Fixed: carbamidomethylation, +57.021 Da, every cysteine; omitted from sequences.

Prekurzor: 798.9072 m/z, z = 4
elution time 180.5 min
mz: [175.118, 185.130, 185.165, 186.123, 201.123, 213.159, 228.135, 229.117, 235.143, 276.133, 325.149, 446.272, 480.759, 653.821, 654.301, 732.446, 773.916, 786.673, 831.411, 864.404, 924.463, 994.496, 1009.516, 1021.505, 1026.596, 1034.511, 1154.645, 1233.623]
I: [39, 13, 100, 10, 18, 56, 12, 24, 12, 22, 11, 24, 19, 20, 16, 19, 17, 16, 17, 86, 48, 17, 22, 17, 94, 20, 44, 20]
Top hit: VLYVFTHDSIGLGEDGPTHQPIEQLASLR
Est. probability: 90%
Modifications: none | Chemical formula: C143H222N38O45 | Share of listed intensity explained: 58% | Bonds covered: 8 of 28 | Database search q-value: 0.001 | Protein's organism: Pseudomonas aeruginosa | Neutral mass: 3191.600 Da | Order taken from the database: V1-L2, Y3-I10, G11-L12, G13-D15, G16-H19, P21-L25, A26-L28
Fragment annotation:
175.118,y1
185.130,internal-LA
185.165,a2
201.123,internal-SI
213.159,b2
228.135,internal-GLG
446.272,y4
773.916,y14++
924.463,y17++
1009.516,y19++
1026.596,y9
1154.645,y10

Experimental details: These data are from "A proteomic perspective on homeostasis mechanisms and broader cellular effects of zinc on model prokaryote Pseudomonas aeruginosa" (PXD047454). The sample comes from Pseudomonas aeruginosa PAO1. Recorded for this sample: material: cells; medium: M9 minimal medium; time: 16 h (mid-log phase). The digestion used trypsin. The peptides were measured on Q Exactive.